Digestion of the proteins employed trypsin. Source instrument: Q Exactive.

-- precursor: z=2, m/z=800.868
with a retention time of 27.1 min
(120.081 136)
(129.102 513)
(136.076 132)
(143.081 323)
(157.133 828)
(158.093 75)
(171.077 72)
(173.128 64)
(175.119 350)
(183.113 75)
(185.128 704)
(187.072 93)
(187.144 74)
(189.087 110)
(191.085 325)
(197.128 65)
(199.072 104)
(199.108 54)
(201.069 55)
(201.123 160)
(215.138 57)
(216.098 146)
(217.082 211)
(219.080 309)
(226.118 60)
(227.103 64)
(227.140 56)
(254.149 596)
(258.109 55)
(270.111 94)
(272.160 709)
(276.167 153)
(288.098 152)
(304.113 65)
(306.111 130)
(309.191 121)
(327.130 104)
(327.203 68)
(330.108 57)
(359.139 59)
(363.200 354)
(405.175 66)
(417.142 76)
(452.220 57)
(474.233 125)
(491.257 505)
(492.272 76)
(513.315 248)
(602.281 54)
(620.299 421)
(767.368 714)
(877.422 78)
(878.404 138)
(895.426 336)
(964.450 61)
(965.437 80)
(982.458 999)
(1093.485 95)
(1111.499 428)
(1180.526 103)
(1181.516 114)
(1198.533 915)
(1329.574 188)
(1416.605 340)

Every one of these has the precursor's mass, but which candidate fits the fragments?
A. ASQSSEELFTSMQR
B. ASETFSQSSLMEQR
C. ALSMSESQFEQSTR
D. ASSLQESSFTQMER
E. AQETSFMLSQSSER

Choice C (ALSMSESQFEQSTR). The b and y ions that match come to 1 for A, 1 for B, 14 for C, 1 for D and 1 for E.

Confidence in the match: 0.99
Identified fragments:
120.081	immonium F
157.133	a2
158.093	y1-NH3
171.077	internal ST-H2O
173.128	internal LS-CO
175.119	y1
183.113	internal LS-H2O
185.128	b2
189.087	internal ST
191.085	internal SM-CO
199.072	internal SE-H2O
201.069	internal SM-H2O
201.123	internal LS
216.098	internal SQ
217.082	internal SE
219.080	internal SM
254.149	b3-H2O
258.109	internal EQ
272.160	b3
276.167	y2
304.113	internal SES
306.111	internal SMS
363.200	y3
405.175	internal QFE
474.233	y4-NH3
491.257	y4
620.299	y5
767.368	y6
877.422	y7-H2O
878.404	y7-NH3
895.426	y7
964.450	y8-H2O
965.437	y8-NH3
982.458	y8
1093.485	y9-H2O
1111.499	y9
1180.526	y10-H2O
1181.516	y10-NH3
1198.533	y10
1329.574	y11
1416.605	y12